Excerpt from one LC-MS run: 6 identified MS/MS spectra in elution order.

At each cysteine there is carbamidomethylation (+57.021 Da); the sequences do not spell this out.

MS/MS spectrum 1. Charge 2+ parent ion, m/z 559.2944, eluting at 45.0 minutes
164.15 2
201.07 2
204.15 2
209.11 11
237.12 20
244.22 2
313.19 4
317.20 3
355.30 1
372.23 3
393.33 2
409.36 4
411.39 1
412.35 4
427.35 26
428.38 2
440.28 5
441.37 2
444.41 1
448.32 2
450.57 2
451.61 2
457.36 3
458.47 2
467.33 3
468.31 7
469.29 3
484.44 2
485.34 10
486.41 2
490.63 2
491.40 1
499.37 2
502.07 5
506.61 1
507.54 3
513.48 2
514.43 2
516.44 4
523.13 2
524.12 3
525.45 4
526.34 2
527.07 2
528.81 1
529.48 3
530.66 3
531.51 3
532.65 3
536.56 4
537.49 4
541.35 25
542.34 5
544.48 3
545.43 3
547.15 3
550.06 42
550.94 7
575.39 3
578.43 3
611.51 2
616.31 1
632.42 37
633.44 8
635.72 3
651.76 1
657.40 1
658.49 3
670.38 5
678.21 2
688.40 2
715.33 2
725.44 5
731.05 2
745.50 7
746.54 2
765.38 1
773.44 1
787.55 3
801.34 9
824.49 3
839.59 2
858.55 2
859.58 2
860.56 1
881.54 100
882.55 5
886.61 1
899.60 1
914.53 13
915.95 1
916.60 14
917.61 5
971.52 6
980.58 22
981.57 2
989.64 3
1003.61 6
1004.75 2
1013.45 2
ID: HVGVNYMLGK - 99%
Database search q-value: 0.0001
From protein: Tyrosine--tRNA ligase (tyrS, A6QHR2)
Ion assignments:
y(2)	204.15
a(2)	209.11
b(2)	237.12
y(3)	317.20
parent-H2O 2+	550.06
b(6)	670.38
y(6)	725.44
b(7)	801.34
y(7)	824.49
y(8)	881.54
y(8) 13C	882.55
b(8)	914.53
b(9)	971.52
y(9)	980.58
y(9) 13C	981.57

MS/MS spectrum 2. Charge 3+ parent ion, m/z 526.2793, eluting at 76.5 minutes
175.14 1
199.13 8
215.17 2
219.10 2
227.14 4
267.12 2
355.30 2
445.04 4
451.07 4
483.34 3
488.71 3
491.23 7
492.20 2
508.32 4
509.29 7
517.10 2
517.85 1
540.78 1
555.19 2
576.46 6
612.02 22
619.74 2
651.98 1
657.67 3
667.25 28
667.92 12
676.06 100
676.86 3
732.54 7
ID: LIQAADFDIDKAEK - 90%
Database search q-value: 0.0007
From protein: ATP-dependent Clp protease ATP-binding subunit ClpX (clpX, A6QHK8)
Ion assignments:
a(2)	199.13
b(2)	227.14
b(3)	355.30
y(12) 3+	451.07
y(8) 2+	483.34
y(13) 3+	488.71
y(10) 2+	576.46
y(11) 2+	612.02
y(12)-NH3 2+ or y(12)-H2O 2+	667.25
y(12) 2+	676.06
y(13) 2+	732.54

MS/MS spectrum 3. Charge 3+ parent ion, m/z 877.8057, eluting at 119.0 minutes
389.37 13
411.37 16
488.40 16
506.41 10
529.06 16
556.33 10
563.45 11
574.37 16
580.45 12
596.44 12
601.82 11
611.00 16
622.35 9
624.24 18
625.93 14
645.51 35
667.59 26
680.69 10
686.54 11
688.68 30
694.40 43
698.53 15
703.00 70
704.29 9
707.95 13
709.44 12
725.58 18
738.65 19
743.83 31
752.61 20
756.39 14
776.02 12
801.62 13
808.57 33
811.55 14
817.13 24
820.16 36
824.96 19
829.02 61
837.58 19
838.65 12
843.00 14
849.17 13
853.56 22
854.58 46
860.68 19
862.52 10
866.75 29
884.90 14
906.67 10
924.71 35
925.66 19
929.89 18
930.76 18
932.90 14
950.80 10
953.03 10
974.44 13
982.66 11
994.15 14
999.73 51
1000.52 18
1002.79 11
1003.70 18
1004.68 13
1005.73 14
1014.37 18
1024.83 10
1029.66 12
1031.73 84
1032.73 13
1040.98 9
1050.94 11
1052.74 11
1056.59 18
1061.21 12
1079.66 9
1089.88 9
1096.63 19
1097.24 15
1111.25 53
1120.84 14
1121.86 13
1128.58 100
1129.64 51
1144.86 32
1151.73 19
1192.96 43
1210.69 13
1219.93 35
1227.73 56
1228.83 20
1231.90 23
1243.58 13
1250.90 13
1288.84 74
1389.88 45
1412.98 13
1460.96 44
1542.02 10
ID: LGLGNIDKLPVVNAVEQPEAYYTK - 99%
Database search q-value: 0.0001
From protein: Phosphopentomutase (deoB, A6QDC3)
Ion assignments:
y(3)	411.37
y(4)	574.37
y(5)	645.51
b(13) 2+	667.59
b(14) 2+	703.00
b(15)-H2O 2+	743.83
b(15) 2+	752.61
b(8)	811.55
b(16) 2+	817.13
y(7)-H2O	853.56
y(15) 2+	854.58
b(9)-H2O	906.67
b(9)	924.71
b(9) 13C	925.66
b(18) 2+	929.89
b(19) 2+	994.15
y(8)	999.73
b(10)-H2O	1003.70
b(20) 2+	1029.66
b(21) 2+	1111.25
b(11)	1120.84
y(9)	1128.58
y(9) 13C	1129.64
b(22) 2+	1192.96
y(10)-NH3	1210.69
b(12)	1219.93
y(10)	1227.73
y(10) 13C	1228.83
b(23) 2+	1243.58

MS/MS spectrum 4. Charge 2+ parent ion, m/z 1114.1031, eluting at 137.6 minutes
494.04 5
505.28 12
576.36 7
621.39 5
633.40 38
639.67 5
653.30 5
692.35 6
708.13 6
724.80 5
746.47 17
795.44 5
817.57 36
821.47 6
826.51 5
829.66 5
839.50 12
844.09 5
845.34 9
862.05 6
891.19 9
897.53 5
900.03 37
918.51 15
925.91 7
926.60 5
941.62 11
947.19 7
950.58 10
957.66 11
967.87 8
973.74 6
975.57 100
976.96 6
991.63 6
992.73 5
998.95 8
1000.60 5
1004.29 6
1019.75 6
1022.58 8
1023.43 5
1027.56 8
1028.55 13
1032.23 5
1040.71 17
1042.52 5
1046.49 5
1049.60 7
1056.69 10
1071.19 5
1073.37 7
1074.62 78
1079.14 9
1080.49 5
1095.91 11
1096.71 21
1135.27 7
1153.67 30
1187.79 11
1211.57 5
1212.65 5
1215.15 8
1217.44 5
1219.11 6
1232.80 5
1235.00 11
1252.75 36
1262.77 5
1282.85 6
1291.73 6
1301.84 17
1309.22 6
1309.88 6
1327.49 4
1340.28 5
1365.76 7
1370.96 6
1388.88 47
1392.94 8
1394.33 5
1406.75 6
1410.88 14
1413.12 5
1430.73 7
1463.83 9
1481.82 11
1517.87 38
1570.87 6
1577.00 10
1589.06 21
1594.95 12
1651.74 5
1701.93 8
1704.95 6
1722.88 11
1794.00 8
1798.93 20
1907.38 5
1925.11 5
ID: VIDTPLAESNIVGTAIGAAMVGK - 99%
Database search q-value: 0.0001
From protein: Pyruvate dehydrogenase E1 component subunit beta (NWMN_1422, A0A0H3KGN6)
Ion assignments:
y(5)	505.28
y(6)	576.36
b(6)-H2O	621.39
y(7)	633.40
b(7)-H2O	692.35
y(8)	746.47
y(9)	817.57
b(8)-H2O	821.47
b(8)	839.50
y(19)-H2O 2+	891.19
y(19) 2+	900.03
y(10)	918.51
b(9)	926.60
y(20)-H2O 2+	941.62
y(20) 2+	950.58
y(11)-H2O	957.66
y(11)	975.57
b(10)-H2O	1022.58
b(10)-H2O 13C	1023.43
b(10)	1040.71
y(12)-H2O	1056.69
y(12)	1074.62
b(11)	1153.67
y(13)	1187.79
b(12)	1252.75
b(13)-H2O	1291.73
y(14)	1301.84
b(13)	1309.88
y(15)	1388.88
b(14)-H2O	1392.94
b(14)	1410.88
b(15)-H2O	1463.83
b(15)	1481.82
y(16)	1517.87
y(17)-H2O	1570.87
b(16)-H2O	1577.00
y(17)	1589.06
b(16)	1594.95
y(18)	1701.93
b(18)-H2O	1704.95
b(18)	1722.88
b(19)	1794.00
y(19)	1798.93
b(20)	1925.11

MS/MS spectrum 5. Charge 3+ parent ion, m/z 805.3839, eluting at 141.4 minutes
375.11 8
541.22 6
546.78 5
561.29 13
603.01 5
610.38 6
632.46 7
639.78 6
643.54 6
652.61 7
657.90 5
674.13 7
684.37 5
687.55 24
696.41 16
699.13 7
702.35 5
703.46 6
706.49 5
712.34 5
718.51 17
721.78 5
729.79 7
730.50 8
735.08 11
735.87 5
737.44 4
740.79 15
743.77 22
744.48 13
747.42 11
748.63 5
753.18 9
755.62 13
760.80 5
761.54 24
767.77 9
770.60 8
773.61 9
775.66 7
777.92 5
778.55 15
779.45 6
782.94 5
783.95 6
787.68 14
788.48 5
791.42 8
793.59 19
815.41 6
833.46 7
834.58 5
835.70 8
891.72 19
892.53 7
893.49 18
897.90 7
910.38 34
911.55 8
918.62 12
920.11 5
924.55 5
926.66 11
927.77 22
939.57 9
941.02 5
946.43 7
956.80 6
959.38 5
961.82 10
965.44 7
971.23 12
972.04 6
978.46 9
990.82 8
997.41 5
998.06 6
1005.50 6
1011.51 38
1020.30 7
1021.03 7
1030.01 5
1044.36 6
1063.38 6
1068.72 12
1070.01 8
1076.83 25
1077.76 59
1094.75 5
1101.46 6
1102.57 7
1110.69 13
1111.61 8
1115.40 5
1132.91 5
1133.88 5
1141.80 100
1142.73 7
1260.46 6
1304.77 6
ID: EEFDKALGDAVESIYDASVNKN - 99%
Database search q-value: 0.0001
From protein: Fructose-bisphosphate aldolase class 1 (fda, A6QK93)
Ion assignments:
y(3)	375.11
y(5)	561.29
b(13)-H2O 2+	687.55
b(13) 2+ or y(13)-H2O 2+	696.41
y(7)	747.42
b(14) 2+	753.18
b(21) 3+	761.54
y(15) 2+	791.42
b(7)	833.46
y(8)-NH3	893.49
y(8)	910.38
y(8) 13C	911.55
b(17)-H2O 2+	918.62
b(17) 2+	927.77
b(18) 2+	971.23
b(19)-H2O 2+	1011.51
b(20)-H2O 2+	1068.72
b(20) 2+	1077.76
y(10)	1110.69
y(10) 13C	1111.61
b(21) 2+	1141.80
b(12)	1304.77

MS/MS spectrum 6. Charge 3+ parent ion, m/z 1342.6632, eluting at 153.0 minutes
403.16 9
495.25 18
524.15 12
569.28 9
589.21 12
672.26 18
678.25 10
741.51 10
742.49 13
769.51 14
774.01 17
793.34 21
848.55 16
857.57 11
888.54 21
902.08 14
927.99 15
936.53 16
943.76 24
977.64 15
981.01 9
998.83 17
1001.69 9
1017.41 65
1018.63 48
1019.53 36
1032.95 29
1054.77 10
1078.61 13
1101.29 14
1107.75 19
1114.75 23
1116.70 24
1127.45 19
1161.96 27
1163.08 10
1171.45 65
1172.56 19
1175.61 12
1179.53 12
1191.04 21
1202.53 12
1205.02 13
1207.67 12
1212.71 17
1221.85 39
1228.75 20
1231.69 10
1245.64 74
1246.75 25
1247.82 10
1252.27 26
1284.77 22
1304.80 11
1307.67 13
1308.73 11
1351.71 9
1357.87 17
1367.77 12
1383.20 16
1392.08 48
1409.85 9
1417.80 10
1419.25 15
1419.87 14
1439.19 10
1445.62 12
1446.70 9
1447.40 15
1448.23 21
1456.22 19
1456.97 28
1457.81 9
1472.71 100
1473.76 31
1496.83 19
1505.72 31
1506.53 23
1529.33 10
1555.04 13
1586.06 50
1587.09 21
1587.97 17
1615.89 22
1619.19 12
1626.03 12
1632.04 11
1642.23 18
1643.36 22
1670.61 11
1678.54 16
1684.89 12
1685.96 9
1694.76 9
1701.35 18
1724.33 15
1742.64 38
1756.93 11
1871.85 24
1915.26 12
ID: TIEQAEALNNIMSELDRNIDAVINIEVPEEELMNR - 90%
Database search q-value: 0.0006
From protein: Adenylate kinase (adk, P65201)
Ion assignments:
b(6)	672.26
y(8)	1017.41
b(19) 2+	1078.61
y(9)	1116.70
b(21) 2+	1171.45
y(10)	1245.64
y(10) 13C	1246.75
y(12)	1472.71
y(12) 13C	1473.76
b(27) 2+	1505.72
y(27) 2+ or y(13)	1586.06
y(28) 2+	1642.23
y(14)	1684.89
y(14) 13C	1685.96
y(30) 2+	1742.64

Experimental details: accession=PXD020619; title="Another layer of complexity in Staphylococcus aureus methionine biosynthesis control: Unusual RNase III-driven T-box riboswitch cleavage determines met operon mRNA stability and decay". The sample was sourced from Staphylococcus aureus subsp. aureus str. Newman. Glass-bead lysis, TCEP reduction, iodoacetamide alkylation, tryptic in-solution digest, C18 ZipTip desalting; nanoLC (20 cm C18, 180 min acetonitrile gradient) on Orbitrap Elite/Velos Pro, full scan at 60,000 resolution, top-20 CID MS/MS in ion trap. The digest was prepared with trypsin. Fragmentation = CID. Expect fragment mass errors of up to 0.5 m/z.